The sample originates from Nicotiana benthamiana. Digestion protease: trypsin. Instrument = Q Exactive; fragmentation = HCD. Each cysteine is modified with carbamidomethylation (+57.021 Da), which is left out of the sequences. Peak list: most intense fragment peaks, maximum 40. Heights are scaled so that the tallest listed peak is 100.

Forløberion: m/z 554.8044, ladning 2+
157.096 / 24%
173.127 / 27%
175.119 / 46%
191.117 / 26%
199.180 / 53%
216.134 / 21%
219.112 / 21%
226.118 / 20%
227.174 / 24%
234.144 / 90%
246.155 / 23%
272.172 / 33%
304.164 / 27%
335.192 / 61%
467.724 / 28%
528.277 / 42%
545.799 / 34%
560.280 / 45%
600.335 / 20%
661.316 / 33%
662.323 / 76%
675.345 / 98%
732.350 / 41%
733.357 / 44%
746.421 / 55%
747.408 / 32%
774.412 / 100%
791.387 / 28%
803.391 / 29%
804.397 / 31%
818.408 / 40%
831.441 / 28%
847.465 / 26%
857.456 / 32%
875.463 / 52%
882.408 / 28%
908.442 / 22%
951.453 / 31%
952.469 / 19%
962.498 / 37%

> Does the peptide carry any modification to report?
Modifications to report: none.

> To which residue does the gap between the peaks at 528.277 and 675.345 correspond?
Here the gap is 147.068, a match for phenylalanine (F) with its residue mass of 147.068.

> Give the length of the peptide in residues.
Length: 9 residues.

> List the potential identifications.
REELFVTSK
Certainty: very high

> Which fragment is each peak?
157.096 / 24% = n/a
173.127 / 27% = n/a
175.119 / 46% = n/a
191.117 / 26% = n/a
199.180 / 53% = n/a
216.134 / 21% = y_2-H2O
219.112 / 21% = n/a
226.118 / 20% = n/a
227.174 / 24% = n/a
234.144 / 90% = y_2
246.155 / 23% = n/a
272.172 / 33% = n/a
304.164 / 27% = n/a
335.192 / 61% = y_3
467.724 / 28% = n/a
528.277 / 42% = b_4
545.799 / 34% = parent-H2O²⁺
560.280 / 45% = n/a
600.335 / 20% = n/a
661.316 / 33% = n/a
662.323 / 76% = n/a
675.345 / 98% = b_5
732.350 / 41% = n/a
733.357 / 44% = n/a
746.421 / 55% = a_6
747.408 / 32% = n/a
774.412 / 100% = b_6
791.387 / 28% = n/a
803.391 / 29% = n/a
804.397 / 31% = n/a
818.408 / 40% = n/a
831.441 / 28% = n/a
847.465 / 26% = a_7
857.456 / 32% = b_7-H2O
875.463 / 52% = b_7
882.408 / 28% = n/a
908.442 / 22% = n/a
951.453 / 31% = n/a
952.469 / 19% = n/a
962.498 / 37% = b_8
Likely also present: GVFAAGDVQDK (2+, m/z 553.78): b_2 157.096, b_3 304.164, y_6 661.316, y_7 732.350, y_8 803.391